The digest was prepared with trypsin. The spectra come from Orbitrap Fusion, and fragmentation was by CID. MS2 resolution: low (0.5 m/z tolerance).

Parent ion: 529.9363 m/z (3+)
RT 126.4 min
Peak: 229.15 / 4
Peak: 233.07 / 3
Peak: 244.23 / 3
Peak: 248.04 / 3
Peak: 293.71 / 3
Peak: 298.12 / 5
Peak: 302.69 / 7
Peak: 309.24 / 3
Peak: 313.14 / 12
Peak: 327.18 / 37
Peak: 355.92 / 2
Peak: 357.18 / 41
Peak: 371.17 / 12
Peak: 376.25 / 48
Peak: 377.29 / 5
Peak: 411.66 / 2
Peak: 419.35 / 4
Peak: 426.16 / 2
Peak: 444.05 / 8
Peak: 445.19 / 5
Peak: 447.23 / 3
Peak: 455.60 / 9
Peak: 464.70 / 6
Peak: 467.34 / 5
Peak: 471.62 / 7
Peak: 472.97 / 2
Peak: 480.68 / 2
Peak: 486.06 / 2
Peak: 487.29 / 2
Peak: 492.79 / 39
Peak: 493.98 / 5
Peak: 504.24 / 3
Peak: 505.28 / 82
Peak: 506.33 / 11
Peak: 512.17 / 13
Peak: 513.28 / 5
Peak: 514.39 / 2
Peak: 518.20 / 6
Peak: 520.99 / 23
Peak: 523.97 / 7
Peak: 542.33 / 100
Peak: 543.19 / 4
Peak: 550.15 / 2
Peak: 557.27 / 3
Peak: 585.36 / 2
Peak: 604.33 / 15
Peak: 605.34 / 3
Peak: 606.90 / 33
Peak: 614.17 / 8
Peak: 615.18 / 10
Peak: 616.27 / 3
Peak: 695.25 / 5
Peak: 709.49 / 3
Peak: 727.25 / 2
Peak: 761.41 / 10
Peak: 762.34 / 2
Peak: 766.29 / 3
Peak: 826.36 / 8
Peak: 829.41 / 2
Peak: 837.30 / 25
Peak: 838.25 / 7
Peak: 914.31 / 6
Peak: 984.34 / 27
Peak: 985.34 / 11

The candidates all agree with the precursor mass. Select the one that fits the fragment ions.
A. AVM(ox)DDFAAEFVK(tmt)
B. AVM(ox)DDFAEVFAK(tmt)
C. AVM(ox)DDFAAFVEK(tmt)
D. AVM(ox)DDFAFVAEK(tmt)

C (AVM(ox)DDFAAFVEK(tmt)).

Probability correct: 99%
Peak identities: y1 at 376.25 | y1 iso1 at 377.29 | y6²⁺ at 447.23 | y2-H2O at 487.29 | b9²⁺ at 492.79 | y2 at 505.28 | y2 iso1 at 506.33 | y7-NH3²⁺ or y7-H2O²⁺ at 512.17 | y7²⁺ at 520.99 | b10²⁺ at 542.33 | y3 at 604.33 | y3 iso1 at 605.34 | b11²⁺ at 606.90 | b6 at 695.25 | y10²⁺ at 709.49 | b7 at 766.29 | b8 at 837.30 | b8 iso1 at 838.25 | b9 at 984.34 | b9 iso1 at 985.34